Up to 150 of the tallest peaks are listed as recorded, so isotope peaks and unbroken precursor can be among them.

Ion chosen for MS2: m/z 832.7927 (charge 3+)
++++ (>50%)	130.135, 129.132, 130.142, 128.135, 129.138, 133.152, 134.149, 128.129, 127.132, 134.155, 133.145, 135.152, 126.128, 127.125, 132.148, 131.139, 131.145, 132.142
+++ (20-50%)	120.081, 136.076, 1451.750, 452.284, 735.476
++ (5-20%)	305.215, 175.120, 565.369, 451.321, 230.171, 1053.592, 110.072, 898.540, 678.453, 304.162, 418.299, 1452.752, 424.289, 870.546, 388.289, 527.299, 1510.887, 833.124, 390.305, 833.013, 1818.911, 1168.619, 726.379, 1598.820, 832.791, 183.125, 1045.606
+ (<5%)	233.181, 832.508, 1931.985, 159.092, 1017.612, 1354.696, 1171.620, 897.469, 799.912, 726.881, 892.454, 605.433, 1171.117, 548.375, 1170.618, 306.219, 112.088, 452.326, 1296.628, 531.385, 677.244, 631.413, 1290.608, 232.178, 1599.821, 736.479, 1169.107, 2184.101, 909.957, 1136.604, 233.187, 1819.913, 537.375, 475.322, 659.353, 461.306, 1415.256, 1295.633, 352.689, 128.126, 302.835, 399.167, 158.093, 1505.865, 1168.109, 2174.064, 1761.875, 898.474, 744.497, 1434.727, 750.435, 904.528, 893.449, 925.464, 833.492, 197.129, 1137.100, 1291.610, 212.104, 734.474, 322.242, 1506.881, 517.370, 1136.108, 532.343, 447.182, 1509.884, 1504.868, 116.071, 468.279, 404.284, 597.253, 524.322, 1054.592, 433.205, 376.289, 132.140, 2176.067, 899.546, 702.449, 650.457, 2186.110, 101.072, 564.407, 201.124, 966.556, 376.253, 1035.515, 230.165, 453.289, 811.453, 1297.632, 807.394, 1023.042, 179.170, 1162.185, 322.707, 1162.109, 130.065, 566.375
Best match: (tmtpro)-FLLGYFPWDSTK(tmtpro)EER
P(correct): 0.99
PTMs: a TMTpro tag on the N-terminus and a TMTpro tag on K12
Formula: C106[13C]14H176N22[15N]4O31
Theoretical neutral mass: 2495.3346 Da
Precursor mass error: +8.7 ppm
Backbone bonds with an ion: 13 of 14
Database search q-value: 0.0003
From protein: TBC1 domain family member 15 (Tbc1d15, Q9CXF4)
Position in protein: 341-355
Protein's organism: Mus musculus
Annotated peaks:
| m/z | ion |
|---|---|
| 130.135 | reporter ion |
| 129.132 | reporter ion |
| 130.142 | reporter ion |
| 128.135 | reporter ion |
| 129.138 | reporter ion |
| 133.152 | reporter ion |
| 134.149 | reporter ion |
| 128.129 | reporter ion |
| 127.132 | reporter ion |
| 134.155 | reporter ion |
| 133.145 | reporter ion |
| 135.152 | reporter ion |
| 126.128 | reporter ion |
| 127.125 | reporter ion |
| 132.148 | reporter ion |
| 131.139 | reporter ion |
| 131.145 | reporter ion |
| 132.142 | reporter ion |
| 120.081 | Imm-F |
| 136.076 | Imm-Y |
| 1451.750 | y9 |
| 452.284 | b1 |
| 735.476 | b4 |
| 305.215 | cleaved tag |
| 175.120 | y1 |
| 565.369 | b2 |
| 1053.592 | y6 |
| 898.540 | b5 |
| 678.453 | b3 |
| 304.162 | y2 |
| 1452.752 | y9 isotope |
| 424.289 | a1 |
| 870.546 | a5 |
| 527.299 | y6^2 |
| 833.124 | prec^3 isotope |
| 1818.911 | y12 |
| 1168.619 | y7 |
| 726.379 | y9^2 |
| 1598.820 | y10 |
| 832.791 | prec^3 |
| 1045.606 | b6 |
| 1931.985 | y13 |
| 159.092 | Imm-W |
| 1017.612 | a6 |
| 1354.696 | y8 |
| 799.912 | y10^2 |
| 726.881 | y9^2 isotope |
| 306.219 | cleaved tag isotope |
| 112.088 | Imm-R-17 |
| 1599.821 | y10 isotope |
| 736.479 | b4 isotope |
| 909.957 | y12^2 |
| 1819.913 | y12 isotope |
| 537.375 | a2 |
| 128.126 | reporter ion |
| 399.167 | int PWD |
| 158.093 | y1-17 |
| 1761.875 | y11 |
| 1434.727 | y9-17 |
| 750.435 | int STK(tmtpro)E |
| 1054.592 | y6 isotope |
| 433.205 | y3 |
| 132.140 | reporter ion |
| 899.546 | b5 isotope |
| 650.457 | a3 |
| 966.556 | y5 |
| 453.289 | b1 isotope |
| 1023.042 | y14^2 |
| 566.375 | b2 isotope |

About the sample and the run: This one is from Mus musculus. Liver fractions run on short gels, in-gel trypsin digestion, TMT 18-plex labelling, pooled, basic pH reverse-phase offline fractionation, nano C18 acidic LC-MS/MS (90 min) in data-dependent HCD mode. Recorded for this sample: run type: fraction series; material: liver; fraction: 22. Digested with trypsin. MS2 spectra: HCD, acquired on Orbitrap Exploris 480.